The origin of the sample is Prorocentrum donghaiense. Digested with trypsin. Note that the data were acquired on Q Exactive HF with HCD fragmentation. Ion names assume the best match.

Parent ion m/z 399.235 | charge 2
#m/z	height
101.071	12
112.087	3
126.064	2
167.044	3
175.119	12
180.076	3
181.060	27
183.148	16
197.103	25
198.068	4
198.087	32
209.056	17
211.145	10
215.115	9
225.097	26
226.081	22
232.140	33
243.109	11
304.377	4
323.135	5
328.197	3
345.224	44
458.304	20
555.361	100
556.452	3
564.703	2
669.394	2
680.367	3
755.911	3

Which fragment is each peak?
175.119 = y1 +R, 232.140 = y2 +G, 345.224 = y3 +L, 458.304 = y4 +L, 555.361 = y5 +P, 243.109 = b2 +QN, 328.197 = y3-NH3, 225.097 = b2-H2O, 226.081 = b2-NH3, 323.135 = b3-NH3, 101.071 = a1, 215.115 = a2, 183.148 = internal-PL-CO, 211.145 = internal-PL, 112.087 = immonium R-NH3

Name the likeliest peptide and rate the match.
QNPLLGR
Posterior probability: 0.99

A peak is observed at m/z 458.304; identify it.
m/z 458.304, ion y4, the last 4 residues (LLGR), charge 1+.

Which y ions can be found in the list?
y1, y2, y3, y4 and y5.

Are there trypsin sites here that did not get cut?
There are none.